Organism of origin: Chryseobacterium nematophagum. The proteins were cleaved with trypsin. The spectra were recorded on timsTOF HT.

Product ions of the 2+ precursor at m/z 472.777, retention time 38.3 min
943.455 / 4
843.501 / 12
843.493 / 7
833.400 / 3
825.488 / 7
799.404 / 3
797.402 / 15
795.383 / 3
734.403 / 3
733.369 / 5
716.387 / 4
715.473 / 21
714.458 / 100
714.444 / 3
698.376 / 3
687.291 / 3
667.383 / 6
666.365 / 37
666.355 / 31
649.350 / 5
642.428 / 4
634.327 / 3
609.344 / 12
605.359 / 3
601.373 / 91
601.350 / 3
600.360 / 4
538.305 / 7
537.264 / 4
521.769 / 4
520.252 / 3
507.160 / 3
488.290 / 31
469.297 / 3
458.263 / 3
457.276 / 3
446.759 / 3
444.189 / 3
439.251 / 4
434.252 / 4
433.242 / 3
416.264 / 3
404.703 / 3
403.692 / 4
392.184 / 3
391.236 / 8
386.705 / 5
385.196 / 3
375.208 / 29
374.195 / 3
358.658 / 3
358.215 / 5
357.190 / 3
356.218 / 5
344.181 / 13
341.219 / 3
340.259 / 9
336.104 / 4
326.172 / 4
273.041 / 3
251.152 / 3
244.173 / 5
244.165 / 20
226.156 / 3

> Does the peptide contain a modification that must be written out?
Negative.

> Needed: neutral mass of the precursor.
Using (m/z − 1.00728) × 2, the mass is 943.539 Da.

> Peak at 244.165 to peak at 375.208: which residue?
Spacing 131.043 -> methionine (M), residue mass 131.040.

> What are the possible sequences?
#1 TEIIIMPK (confidence 0.99)

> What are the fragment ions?
226.156 [y2-H2O] | 244.165 [y2] | 326.172 [b3-H2O] | 340.259 [internal III] | 344.181 [b3] | 356.218 [internal EII] | 358.215 [internal IIM] | 375.208 [y3] | 439.251 [b4-H2O] | 488.290 [y4] | 601.373 [y5] | 714.458 [y6] | 825.488 [y7-H2O] | 843.501 [y7]

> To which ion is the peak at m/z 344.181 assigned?
The signal at m/z 344.181 is annotated b3: the first 3 residues (TEI), charge 1+.

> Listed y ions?
y2, y3, y4, y5, y6 and y7.